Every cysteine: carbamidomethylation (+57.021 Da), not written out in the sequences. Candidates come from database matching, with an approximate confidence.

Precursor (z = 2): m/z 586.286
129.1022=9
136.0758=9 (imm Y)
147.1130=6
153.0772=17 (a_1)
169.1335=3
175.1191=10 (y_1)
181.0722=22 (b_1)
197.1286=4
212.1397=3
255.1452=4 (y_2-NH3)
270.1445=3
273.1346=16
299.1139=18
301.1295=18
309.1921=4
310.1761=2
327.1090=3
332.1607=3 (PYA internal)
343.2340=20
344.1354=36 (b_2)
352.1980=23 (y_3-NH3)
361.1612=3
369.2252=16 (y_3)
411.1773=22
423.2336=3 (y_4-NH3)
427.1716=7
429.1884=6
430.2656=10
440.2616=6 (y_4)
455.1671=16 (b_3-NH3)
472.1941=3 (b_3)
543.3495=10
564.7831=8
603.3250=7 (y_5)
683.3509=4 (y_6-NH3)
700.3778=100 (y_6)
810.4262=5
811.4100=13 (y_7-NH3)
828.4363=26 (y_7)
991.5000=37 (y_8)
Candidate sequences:
- (+43.01)-HYQPYAPPR: 0.99
Modified residues: carbamylation on the N-terminus | Chemical formula: C54H74N16O14 | Calculated mass: 1170.5570 Da | Explained intensity: 67% | Taxon: Homo sapiens | Order not shown by the fragments: none

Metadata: Taxon: Homo sapiens. Conditions of this sample: clinical group: histologically normal; time: adult; material: CD4+ T cells; extract: basic reversed-phase peptide fractionation; method: basic reversed-phase fractionation, LTQ Orbitrap Elite; fraction: 20. Enzyme: trypsin. The fragments were produced by HCD.